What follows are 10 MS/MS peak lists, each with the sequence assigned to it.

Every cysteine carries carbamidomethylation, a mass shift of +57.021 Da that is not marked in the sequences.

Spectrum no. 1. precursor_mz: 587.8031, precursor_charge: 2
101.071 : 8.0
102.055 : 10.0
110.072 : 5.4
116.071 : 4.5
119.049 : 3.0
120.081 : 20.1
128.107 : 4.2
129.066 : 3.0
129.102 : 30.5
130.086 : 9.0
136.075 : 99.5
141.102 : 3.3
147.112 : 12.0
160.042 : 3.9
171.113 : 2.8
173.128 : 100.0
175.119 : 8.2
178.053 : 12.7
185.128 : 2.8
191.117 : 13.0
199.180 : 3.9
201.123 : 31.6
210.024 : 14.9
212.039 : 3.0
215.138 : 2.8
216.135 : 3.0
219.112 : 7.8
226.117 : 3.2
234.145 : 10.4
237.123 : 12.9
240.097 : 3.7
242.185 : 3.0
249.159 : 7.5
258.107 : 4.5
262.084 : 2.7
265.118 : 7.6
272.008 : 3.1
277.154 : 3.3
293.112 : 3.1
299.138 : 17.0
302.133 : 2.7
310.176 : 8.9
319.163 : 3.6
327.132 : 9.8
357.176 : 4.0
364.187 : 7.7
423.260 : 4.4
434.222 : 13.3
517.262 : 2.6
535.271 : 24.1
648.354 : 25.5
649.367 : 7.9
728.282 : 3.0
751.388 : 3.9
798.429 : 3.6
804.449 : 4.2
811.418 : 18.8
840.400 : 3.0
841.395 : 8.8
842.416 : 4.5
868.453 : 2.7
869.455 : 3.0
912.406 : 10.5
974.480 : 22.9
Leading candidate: SIYYITGE[+14.0157]SK
Reliability: good
Competing matches: none close
Mods: methylation on E8 | Molecular formula: C54H83N11O18 | Precursor neutral mass: 1173.592 Da
Peak labels: y1-H2O (129.102), y1-NH3 (130.086), immonium Y (136.075), y1 (147.112), a2 (173.128), b2 (201.123), internal IT (215.138), y2-H2O (216.135), y2 (234.145), internal IY-CO (249.159), internal IY (277.154), internal YY-CO (299.138), internal TGE[+14.0157] (302.133), internal YY (327.132), b3 (364.187), y4 (434.222), y5-H2O (517.262), y5 (535.271), y6 (648.354), y7 (811.418), y8 (974.480)

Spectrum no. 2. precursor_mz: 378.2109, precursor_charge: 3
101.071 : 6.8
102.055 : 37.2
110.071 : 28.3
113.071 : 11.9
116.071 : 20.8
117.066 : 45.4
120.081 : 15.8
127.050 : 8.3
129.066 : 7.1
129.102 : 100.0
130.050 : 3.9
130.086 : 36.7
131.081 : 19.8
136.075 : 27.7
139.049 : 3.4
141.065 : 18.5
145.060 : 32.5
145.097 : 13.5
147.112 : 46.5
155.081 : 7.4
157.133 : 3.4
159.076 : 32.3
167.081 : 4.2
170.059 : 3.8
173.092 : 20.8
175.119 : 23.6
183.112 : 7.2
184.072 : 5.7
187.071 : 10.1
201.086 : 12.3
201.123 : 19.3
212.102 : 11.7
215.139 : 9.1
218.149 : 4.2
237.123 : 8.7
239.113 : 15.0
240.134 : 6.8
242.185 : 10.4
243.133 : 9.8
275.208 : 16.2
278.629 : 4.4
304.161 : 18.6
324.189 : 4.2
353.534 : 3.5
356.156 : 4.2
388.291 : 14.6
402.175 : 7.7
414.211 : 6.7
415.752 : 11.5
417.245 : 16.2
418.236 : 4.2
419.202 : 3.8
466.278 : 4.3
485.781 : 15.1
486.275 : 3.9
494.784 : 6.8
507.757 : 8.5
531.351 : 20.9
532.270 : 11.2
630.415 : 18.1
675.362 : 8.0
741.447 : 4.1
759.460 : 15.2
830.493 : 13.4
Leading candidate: GSGTAEVE[+14.0157]LKK
Reliability: good
Competing matches: none close
Mods: methylation on E8 | Molecular formula: C48H85N13O18 | Precursor neutral mass: 1131.611 Da
Peak labels: immonium E (102.055), a2 (117.066), b2-H2O (127.050), y1-H2O (129.102), y1-NH3 (130.086), b2 (145.060), y1 (147.112), b3-H2O (184.072), y2 (275.208), b5-H2O (356.156), y3 (388.291), y7++ (415.752), y8++ (466.278), y9-H2O++ (485.781), y9-NH3++ (486.275), y9++ (494.784), y4 (531.351), y5 (630.415), y6-H2O (741.447), y6 (759.460), y7 (830.493)

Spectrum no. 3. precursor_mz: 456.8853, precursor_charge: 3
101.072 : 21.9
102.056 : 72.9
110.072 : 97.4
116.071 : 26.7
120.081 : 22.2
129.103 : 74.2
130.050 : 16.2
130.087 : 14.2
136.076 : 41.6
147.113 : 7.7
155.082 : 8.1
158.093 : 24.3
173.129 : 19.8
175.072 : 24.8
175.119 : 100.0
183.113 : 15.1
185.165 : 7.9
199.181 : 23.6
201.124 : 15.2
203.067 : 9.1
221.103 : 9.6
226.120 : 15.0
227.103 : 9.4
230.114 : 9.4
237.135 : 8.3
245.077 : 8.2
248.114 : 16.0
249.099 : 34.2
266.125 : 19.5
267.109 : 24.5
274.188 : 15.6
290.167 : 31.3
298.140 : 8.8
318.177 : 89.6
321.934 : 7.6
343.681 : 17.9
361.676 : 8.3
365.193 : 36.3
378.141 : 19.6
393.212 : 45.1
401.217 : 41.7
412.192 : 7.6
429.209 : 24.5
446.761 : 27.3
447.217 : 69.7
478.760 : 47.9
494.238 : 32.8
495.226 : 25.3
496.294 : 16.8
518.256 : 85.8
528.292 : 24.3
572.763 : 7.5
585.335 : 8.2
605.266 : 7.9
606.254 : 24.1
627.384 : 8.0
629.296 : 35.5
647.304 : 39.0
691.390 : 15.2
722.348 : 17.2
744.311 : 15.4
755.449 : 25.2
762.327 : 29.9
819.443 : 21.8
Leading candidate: VQHELDEAEE[+14.0157]R
Reliability: good
Competing matches: none close
Mods: methylation on E10 | Molecular formula: C56H89N17O23 | Precursor neutral mass: 1367.634 Da
Peak labels: immonium Q (101.072), immonium E (102.056), immonium H (110.072), y1-NH3 (158.093), y1 (175.119), internal DE (245.077), internal HE-H2O (249.099), internal QH (266.125), internal HE (267.109), y2 (318.177), b6++ (361.676), b3 (365.193), y3-H2O (429.209), y3 (447.217), b4 (494.238), y4 (518.256), y5-H2O (629.296), y5 (647.304), b6 (722.348), y6-H2O (744.311), y6 (762.327)

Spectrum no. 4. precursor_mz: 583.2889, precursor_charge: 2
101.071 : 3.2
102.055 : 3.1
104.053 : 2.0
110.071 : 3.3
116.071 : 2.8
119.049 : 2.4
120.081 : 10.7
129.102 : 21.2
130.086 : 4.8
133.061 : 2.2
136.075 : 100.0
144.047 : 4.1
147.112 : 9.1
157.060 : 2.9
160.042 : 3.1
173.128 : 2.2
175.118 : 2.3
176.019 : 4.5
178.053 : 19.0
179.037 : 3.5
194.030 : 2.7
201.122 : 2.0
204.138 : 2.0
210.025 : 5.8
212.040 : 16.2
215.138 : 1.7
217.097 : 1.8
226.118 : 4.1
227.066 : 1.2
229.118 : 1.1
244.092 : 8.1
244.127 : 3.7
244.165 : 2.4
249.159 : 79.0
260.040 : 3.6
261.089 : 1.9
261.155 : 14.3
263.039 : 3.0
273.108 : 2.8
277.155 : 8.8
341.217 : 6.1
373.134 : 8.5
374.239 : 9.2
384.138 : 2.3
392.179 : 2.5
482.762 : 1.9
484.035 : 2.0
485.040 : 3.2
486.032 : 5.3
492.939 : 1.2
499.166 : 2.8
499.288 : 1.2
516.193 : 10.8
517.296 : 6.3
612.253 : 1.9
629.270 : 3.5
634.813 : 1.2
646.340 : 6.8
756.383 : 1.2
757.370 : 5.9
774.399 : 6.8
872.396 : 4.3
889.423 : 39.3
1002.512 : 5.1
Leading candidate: YIDQEE[+14.0157]LNK
Reliability: good
Competing matches: none close
Mods: methylation on E6 | Molecular formula: C51H80N12O19 | Precursor neutral mass: 1164.563 Da
Peak labels: immonium Q (101.071), immonium E (102.055), y1-H2O (129.102), y1-NH3 (130.086), immonium Y (136.075), y1 (147.112), internal ID-CO (201.122), internal ID (229.118), internal DQ (244.092), y2-NH3 (244.127), a2 (249.159), y2 (261.155), internal EE[+14.0157] (273.108), b2 (277.155), internal DQE (373.134), y3 (374.239), b3 (392.179), y4-H2O (499.288), internal DQEE[+14.0157] (516.193), y4 (517.296), y5 (646.340), y6-H2O (756.383), y6-NH3 (757.370), y6 (774.399), y7-NH3 (872.396), y7 (889.423), y8 (1002.512)

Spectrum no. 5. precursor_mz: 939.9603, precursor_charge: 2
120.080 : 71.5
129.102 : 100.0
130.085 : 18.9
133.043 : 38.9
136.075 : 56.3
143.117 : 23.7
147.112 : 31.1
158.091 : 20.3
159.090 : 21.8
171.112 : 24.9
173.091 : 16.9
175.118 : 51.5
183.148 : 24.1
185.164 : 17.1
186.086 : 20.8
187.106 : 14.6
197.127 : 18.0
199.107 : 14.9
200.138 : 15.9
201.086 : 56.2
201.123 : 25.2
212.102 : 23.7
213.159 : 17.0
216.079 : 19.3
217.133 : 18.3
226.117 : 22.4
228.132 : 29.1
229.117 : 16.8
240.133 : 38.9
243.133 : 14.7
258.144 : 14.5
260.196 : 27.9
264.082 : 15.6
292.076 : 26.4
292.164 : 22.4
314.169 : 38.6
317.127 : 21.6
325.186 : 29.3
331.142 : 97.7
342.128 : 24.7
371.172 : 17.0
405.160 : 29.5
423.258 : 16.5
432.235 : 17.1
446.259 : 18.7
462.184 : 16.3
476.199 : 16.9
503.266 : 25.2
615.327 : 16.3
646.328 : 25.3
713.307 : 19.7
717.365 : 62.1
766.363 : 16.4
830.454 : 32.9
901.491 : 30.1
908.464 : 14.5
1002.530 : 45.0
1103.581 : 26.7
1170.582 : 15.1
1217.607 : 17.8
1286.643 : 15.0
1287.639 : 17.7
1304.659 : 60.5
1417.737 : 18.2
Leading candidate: AVCMLSNTTAIAE[+14.0157]AWAR
Reliability: good
Competing matches: none close
Mods: methylation on E13 | Molecular formula: C80H131N23O25S2 | Precursor neutral mass: 1877.906 Da
Peak labels: immonium C(cam) (133.043), a2 (143.117), y1-NH3 (158.091), immonium W (159.090), b2 (171.112), y1 (175.118), b3 (331.142), internal CML (405.160), y3 (432.235), b4 (462.184), y4 (503.266), y5 (646.328), y6 (717.365), y7 (830.454), y8 (901.491), y9 (1002.530), y10 (1103.581), y11 (1217.607), y12-H2O (1286.643), y12-NH3 (1287.639), y12 (1304.659), y13 (1417.737)

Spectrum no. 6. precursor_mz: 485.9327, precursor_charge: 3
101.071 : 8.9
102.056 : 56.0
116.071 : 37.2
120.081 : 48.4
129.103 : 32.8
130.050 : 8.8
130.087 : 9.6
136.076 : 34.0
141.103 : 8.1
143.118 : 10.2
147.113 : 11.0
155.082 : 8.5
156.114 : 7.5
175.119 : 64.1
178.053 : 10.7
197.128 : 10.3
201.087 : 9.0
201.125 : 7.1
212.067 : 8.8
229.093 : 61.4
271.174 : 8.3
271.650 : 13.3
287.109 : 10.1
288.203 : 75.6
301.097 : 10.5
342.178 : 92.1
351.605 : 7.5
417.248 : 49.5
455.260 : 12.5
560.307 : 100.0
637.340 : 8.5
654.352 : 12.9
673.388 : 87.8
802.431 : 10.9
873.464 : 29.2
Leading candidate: NNLLQAELE[+14.0157]ELR
Reliability: good
Competing matches: none close
Mods: methylation on E9 | Molecular formula: C62H106N18O22 | Precursor neutral mass: 1454.776 Da
Peak labels: immonium Q (101.071), immonium E (102.056), y1 (175.119), internal AE (201.087), b2-NH3 (212.067), b2 (229.093), y2-NH3 (271.174), y4-H2O++ (271.650), y2 (288.203), b3 (342.178), y3 (417.248), b4 (455.260), y4 (560.307), b6-NH3 (637.340), b6 (654.352), y5 (673.388), y6 (802.431), y7 (873.464)

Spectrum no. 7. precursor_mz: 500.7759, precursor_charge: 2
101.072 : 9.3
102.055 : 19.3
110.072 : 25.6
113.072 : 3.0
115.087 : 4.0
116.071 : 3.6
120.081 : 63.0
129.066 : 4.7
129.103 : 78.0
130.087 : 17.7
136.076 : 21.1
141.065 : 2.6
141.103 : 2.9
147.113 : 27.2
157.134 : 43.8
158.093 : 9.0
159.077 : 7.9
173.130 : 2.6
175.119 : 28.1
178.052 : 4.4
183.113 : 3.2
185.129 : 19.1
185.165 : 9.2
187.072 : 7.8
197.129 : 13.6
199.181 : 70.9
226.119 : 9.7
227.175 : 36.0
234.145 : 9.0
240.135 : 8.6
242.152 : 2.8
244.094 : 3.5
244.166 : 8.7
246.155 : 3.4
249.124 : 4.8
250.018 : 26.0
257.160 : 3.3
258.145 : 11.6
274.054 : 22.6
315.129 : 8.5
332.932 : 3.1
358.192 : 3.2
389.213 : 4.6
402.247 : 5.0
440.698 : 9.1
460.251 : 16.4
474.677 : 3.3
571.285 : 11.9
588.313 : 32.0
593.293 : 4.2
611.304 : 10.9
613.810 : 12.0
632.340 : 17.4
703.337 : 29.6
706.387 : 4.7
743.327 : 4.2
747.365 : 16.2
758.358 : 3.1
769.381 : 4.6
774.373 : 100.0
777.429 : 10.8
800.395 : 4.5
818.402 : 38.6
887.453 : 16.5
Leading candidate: LLADQAE[+14.0157]AR
Reliability: good
Competing matches: none close
Mods: methylation on E7 | Molecular formula: C42H73N13O15 | Precursor neutral mass: 999.537 Da
Peak labels: immonium Q (101.072), y1-NH3 (158.093), y1 (175.119), a2 (199.181), b2 (227.175), y2 (246.155), internal ADQ (315.129), y3 (389.213), y4 (460.251), y5-NH3 (571.285), y5 (588.313), y6 (703.337), y7 (774.373), y8 (887.453)

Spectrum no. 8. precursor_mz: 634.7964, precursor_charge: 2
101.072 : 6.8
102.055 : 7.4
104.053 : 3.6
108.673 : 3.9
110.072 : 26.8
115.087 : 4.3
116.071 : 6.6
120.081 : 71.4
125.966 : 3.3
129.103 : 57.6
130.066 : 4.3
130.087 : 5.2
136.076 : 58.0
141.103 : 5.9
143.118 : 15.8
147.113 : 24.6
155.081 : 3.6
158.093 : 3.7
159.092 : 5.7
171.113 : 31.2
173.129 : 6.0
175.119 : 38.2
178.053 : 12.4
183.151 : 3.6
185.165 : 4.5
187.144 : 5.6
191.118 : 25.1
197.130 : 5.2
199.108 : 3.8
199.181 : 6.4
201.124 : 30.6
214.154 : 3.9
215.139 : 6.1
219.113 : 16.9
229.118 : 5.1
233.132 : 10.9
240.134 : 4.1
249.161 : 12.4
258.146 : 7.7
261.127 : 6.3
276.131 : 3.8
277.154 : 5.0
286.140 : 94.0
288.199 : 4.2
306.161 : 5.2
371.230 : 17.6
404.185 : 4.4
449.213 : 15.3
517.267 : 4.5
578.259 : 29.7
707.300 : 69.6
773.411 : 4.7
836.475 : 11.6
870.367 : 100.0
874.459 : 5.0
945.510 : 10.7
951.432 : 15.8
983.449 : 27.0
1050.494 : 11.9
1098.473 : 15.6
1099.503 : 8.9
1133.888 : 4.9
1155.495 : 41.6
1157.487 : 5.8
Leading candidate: LGDLYEEE[+14.0157]MR
Reliability: good
Competing matches: none close
Mods: methylation on E8 | Molecular formula: C54H85N13O20S | Precursor neutral mass: 1267.578 Da
Peak labels: immonium E (102.055), immonium M (104.053), immonium Y (136.076), a2 (143.118), y1-NH3 (158.093), b2 (171.113), y1 (175.119), internal DL-CO (201.124), internal DL (229.118), internal LY-CO (249.161), a3 (258.146), internal LY (277.154), b3 (286.140), y2 (306.161), y3 (449.213), y4 (578.259), y5 (707.300), y6 (870.367), y7 (983.449), y8 (1098.473), y9 (1155.495)

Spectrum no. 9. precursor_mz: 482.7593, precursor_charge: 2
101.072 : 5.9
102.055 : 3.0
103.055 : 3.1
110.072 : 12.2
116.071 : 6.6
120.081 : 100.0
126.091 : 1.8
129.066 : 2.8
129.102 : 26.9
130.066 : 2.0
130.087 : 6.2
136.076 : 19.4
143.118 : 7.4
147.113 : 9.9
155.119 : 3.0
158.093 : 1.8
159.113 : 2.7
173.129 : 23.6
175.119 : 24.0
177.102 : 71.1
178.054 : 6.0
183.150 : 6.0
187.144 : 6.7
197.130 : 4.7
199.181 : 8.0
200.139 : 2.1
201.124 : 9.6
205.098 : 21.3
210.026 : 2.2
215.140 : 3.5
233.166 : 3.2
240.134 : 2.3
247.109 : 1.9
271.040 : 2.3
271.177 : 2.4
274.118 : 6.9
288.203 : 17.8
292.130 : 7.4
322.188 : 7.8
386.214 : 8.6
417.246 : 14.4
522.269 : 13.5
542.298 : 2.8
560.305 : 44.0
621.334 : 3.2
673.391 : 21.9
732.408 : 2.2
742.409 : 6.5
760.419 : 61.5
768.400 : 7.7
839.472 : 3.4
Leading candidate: GFSLE[+14.0157]ELR
Reliability: good
Competing matches: none close
Mods: methylation on E5 | Molecular formula: C43H69N11O14 | Precursor neutral mass: 963.504 Da
Peak labels: immonium E (102.055), immonium F (120.081), y1-NH3 (158.093), internal SL-CO (173.129), y1 (175.119), a2 (177.102), internal SL (201.124), b2 (205.098), y2-NH3 (271.177), b3-H2O (274.118), y2 (288.203), b3 (292.130), y3 (417.246), y4-H2O (542.298), y4 (560.305), y5 (673.391), y6-H2O (742.409), y6 (760.419)

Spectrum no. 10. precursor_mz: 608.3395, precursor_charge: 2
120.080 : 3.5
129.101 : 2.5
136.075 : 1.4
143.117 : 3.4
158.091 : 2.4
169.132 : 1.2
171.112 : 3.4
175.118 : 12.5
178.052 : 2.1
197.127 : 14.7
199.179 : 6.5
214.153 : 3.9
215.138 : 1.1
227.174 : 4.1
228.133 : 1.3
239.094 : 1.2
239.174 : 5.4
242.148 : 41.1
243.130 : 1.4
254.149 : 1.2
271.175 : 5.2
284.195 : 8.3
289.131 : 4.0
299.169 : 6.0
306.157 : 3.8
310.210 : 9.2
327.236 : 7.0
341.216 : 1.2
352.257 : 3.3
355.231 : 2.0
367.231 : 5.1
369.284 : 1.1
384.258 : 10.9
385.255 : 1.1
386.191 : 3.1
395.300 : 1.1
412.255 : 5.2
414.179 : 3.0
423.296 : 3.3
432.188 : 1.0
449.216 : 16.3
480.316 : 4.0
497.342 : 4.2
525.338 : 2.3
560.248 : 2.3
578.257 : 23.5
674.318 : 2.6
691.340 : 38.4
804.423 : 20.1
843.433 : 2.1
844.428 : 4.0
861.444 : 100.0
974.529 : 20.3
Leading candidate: AGLLGLLEE[+14.0157]MR
Reliability: good
Competing matches: none close
Mods: methylation on E9 | Molecular formula: C53H94N14O16S | Precursor neutral mass: 1214.664 Da
Peak labels: internal GL-CO (143.117), y1-NH3 (158.091), internal GL (171.112), y1 (175.118), internal LL-CO (199.179), a3 (214.153), internal LE-CO (215.138), internal LL (227.174), b3 (242.148), internal LE (243.130), internal GLL (284.195), y2-NH3 (289.131), y2 (306.157), a4 (327.236), internal GLLG (341.216), b4 (355.231), a5 (384.258), internal LEE[+14.0157] (386.191), b5 (412.255), y3-NH3 (432.188), y3 (449.216), a6 (497.342), b6 (525.338), y4-H2O (560.248), y4 (578.257), y5-NH3 (674.318), y5 (691.340), y6 (804.423), y7-H2O (843.433), y7 (861.444), y8 (974.529)

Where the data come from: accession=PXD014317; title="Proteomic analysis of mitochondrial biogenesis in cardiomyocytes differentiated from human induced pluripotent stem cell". Species listed for the study: Homo sapiens and Mus musculus. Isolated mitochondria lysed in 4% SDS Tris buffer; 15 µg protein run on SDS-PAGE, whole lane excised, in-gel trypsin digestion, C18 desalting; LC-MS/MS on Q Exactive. Peptides were generated by digestion with trypsin. Mass spectrometer used: Q Exactive.